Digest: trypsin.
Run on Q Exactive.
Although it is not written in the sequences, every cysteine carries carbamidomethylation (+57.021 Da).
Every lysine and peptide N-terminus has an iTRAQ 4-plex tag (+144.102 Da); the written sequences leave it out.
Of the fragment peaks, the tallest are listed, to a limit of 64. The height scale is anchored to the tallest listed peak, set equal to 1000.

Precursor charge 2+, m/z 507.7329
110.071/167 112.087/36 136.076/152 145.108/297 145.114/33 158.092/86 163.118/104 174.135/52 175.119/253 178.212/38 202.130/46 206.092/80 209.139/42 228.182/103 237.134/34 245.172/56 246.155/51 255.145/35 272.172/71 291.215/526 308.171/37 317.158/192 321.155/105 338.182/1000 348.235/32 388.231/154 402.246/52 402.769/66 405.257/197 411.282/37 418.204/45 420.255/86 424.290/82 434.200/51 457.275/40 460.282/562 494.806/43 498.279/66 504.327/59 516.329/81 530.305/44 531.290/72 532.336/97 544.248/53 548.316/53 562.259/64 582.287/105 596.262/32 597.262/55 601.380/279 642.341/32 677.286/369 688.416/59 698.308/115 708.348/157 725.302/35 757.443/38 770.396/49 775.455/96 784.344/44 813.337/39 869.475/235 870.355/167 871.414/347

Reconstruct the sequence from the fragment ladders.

The 2+ precursor at m/z 507.7329 corresponds to a neutral mass of 1013.451 Da.

y series, C-terminal end first, starting from the mass of water plus a proton (19.018):
y1 175.119: +156.101 = R
y2 338.182: +163.063 = Y
y(n) 597.262: +259.080 = a gap that fits C(+57.02) + V, or M + Q (order open)
y(n) 698.308: +101.046 = T
y(n) 813.337: +115.029 = D
What is left from the last y ion to MH+: 201.12 = G with the terminal +144.10

b ions: N-terminus first, starting mass one proton (1.007):
b1 202.130: +201.123 = G with the terminal +144.10
b2 317.158: +115.028 = D
b3 418.204: +101.046 = T
b5 562.259: +144.055 = a gap that fits G + S (order open)
b6 677.286: +115.027 = D
Between the last b ion and the whole peptide (MH+ - H2O): 319.16 = a gap that fits R + Y (order open)

The steps fix GDT<gap 144.055>DYR, where a mass stands for residues that they leave open.

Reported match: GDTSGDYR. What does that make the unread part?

SG accounts for the 144.055 gap (calc. 144.053).
Whole peptide: calculated 1013.454 Da, measured 1013.451.

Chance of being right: 99%
Fragment annotation: imm. R-NH3 112.087, imm. Y 136.076, tag ion 145.108, y1-NH3 158.092, a1 174.135, y1 175.119, b1 202.130, b2 317.158, y2-NH3 321.155, y2 338.182, b3 418.204, b5-H2O 544.248, b5 562.259, y5 597.262, b6 677.286, y6 698.308, y7 813.337